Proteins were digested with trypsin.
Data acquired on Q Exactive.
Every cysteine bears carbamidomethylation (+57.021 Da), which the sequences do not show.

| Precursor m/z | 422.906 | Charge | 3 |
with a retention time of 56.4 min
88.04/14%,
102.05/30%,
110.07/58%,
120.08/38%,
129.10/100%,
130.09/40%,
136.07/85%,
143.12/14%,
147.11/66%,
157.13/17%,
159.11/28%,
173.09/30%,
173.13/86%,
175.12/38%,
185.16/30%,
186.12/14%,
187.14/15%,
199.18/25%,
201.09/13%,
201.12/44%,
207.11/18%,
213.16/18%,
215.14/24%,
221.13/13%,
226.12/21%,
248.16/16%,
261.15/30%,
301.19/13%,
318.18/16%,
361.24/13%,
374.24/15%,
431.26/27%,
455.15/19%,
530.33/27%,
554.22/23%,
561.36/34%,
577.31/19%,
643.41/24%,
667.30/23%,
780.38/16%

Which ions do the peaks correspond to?
88.04 -> imm D; 110.07 -> imm H; 129.10 -> y1-H2O; 130.09 -> y1-NH3; 147.11 -> y1; 173.13 -> a2; 201.12 -> b2; 261.15 -> y2; 374.24 -> y3; 455.15 -> internal SDDH; 577.31 -> y10²⁺; 667.30 -> b6; 780.38 -> b7

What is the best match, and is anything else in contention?
* LSDDHVLILNK | confident, 99%

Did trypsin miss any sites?
None present.

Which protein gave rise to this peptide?
Caspase-8-like (LOC115573378, A0A671WWF6), residues 18 to 28.

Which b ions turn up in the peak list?
b2, b6 and b7.

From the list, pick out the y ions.
y1, y2, y3 and y10.